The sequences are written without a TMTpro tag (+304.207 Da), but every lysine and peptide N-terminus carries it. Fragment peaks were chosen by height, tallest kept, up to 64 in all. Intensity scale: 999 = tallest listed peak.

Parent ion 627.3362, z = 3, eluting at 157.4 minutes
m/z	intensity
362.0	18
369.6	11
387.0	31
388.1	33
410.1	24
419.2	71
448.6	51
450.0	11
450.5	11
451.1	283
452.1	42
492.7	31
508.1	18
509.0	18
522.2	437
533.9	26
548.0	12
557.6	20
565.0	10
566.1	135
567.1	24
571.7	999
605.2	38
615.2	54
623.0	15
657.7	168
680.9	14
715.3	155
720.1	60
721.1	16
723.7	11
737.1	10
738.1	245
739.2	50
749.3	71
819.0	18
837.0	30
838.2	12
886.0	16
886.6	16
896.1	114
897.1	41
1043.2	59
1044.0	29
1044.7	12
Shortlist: {"DSIEFFVDGDK": "99%"}
PTMs: only the fixed ones | Calculated mass: 1878.9860 Da | Share of listed intensity explained: 85% | Bonds covered: 6 of 10 | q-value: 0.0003 | Neutral mass: 1878.987 Da | Order not shown by the fragments: D1-E4, D8-G9
Marked peaks:
* 571.7 = b7++
* 522.2 = b6++
* 451.1 = y1+
* 738.1 = y4+
* 657.7 = b9++
* 715.3 = b10++
* 566.1 = y2+ or y7++
* 896.1 = b5+
* 419.2 = y5++
* 749.3 = b4+
* 1043.2 = b6+
* 448.6 = b5++
* 739.2 = y4+ M+1
* 452.1 = y1+ M+1
* 897.1 = b5+ M+1
* 605.2 = y3-H2O+
* 492.7 = y6++
* 1044.0 = b6+ M+1
* 410.1 = y5-H2O++

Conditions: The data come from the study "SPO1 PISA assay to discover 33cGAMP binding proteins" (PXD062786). Organism(s): Bacillus phage SPO1. Sample details: material: phage-infected cell lysate; extract: soluble protein after heat treatment (PISA); multiplexed conditions: buffer control, 3′3′-cGAMP 200 µM, 3′3′-cGG 200 µM; heat gradient 48–58 °C. Proteolysis was carried out with trypsin. MS2 spectra: CID, acquired on Orbitrap Eclipse. Fragment tolerance: 0.5 m/z.